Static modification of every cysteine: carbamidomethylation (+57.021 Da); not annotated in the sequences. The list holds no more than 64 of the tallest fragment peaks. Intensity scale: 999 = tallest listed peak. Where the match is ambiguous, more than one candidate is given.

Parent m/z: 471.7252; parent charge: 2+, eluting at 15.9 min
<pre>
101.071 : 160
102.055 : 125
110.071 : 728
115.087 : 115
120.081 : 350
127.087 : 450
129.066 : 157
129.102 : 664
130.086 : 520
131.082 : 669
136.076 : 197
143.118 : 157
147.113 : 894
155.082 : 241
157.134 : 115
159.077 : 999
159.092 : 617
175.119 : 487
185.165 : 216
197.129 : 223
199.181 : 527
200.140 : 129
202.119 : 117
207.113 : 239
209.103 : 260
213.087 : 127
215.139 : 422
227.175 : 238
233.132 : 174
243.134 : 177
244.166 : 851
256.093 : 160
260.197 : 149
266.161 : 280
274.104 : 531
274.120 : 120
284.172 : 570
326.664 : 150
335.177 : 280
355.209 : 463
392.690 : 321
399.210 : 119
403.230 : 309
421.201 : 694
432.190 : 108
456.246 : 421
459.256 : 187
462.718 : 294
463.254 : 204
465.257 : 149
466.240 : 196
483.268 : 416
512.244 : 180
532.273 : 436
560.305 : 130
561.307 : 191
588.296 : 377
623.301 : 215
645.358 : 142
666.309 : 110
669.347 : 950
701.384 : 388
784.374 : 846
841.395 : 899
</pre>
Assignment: TGDWQAHK
Confidence in the match: confident, 99%
Elemental formula: C41H59N13O13; Calculated mass: 941.4355 Da; Cleavages seen: 7 of 7; Organism: Streptomyces albidoflavus; Observed mass: 941.436 Da
Annotated peaks:
<pre>
101.071 : 160 Q immonium
102.055 : 125 ?
110.071 : 728 H immonium
115.087 : 115 ?
120.081 : 350 ?
127.087 : 450 ?
129.066 : 157 ?
129.102 : 664 y_1-H2O
130.086 : 520 y_1-NH3
131.082 : 669 a_2
136.076 : 197 ?
143.118 : 157 ?
147.113 : 894 y_1
155.082 : 241 ?
157.134 : 115 ?
159.077 : 999 b_2
159.092 : 617 W immonium
175.119 : 487 ?
185.165 : 216 ?
197.129 : 223 ?
199.181 : 527 ?
200.140 : 129 ?
202.119 : 117 ?
207.113 : 239 ?
209.103 : 260 internal AH
213.087 : 127 ?
215.139 : 422 ?
227.175 : 238 ?
233.132 : 174 ?
243.134 : 177 ?
244.166 : 851 ?
256.093 : 160 b_3-H2O
260.197 : 149 ?
266.161 : 280 y_2-H2O
274.104 : 531 b_3
274.120 : 120 ?
284.172 : 570 y_2
326.664 : 150 y_5-NH3++
335.177 : 280 y_5++
355.209 : 463 y_3
392.690 : 321 y_6++
399.210 : 119 ?
403.230 : 309 ?
421.201 : 694 y_7++
432.190 : 108 ?
456.246 : 421 ?
459.256 : 187 ?
462.718 : 294 parent-H2O++
463.254 : 204 ?
465.257 : 149 y_4-H2O
466.240 : 196 y_4-NH3
483.268 : 416 y_4
512.244 : 180 ?
532.273 : 436 ?
560.305 : 130 ?
561.307 : 191 ?
588.296 : 377 ?
623.301 : 215 ?
645.358 : 142 ?
666.309 : 110 ?
669.347 : 950 y_5
701.384 : 388 ?
784.374 : 846 y_6
841.395 : 899 y_7
</pre>

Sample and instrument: Proteins were proteolysed with trypsin. Note that the data were acquired on Orbitrap Exploris 480 with HCD fragmentation.